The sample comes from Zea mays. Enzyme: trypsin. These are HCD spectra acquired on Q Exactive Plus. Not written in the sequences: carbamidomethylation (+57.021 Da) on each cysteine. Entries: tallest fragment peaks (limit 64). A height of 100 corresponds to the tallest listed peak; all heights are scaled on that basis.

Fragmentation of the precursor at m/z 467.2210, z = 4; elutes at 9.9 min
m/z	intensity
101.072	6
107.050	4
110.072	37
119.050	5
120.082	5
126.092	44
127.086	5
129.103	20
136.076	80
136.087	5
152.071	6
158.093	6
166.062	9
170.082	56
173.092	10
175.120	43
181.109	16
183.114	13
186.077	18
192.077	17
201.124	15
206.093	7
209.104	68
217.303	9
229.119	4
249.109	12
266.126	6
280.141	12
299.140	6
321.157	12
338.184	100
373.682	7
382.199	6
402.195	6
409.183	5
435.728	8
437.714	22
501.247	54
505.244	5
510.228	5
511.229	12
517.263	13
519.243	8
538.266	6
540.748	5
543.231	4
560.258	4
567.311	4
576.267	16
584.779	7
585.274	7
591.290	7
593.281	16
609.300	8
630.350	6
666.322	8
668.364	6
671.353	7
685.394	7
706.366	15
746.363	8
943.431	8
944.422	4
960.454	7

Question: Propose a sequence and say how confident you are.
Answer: AHAETVHQYNK(mal)YYR
Confidence: 99%
Other candidates: none

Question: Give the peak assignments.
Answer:
- imm. Q, 101.072
- imm. H, 110.072
- imm. Y, 136.076
- y1-NH3, 158.093
- y1, 175.120
- a2, 181.109
- internal-TV-H2O, 183.114
- internal-TV, 201.124
- b2, 209.104
- internal-HQ, 266.126
- b3, 280.141
- y2-NH3, 321.157
- y2, 338.184
- b7++, 373.682
- b4, 409.183
- b8++, 437.714
- y3, 501.247
- b5, 510.228
- b9++, 519.243
- internal-HQYN, 543.231
- b10++, 576.267
- b6-H2O, 591.290
- b6, 609.300
- b7, 746.363

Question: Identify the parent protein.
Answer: 4-hydroxy-7-methoxy-3-oxo-3,4-dihydro-2H-1,4-benzoxazin-2-yl glucosidebeta-D-glucosidase (LOC103650610, A0A1D6MY43), residues 287 to 300 (other genes whose proteins hold it: 1).

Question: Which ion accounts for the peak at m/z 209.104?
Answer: For m/z 209.104, the assignment is b2: the first 2 residues (AH), charge 1+.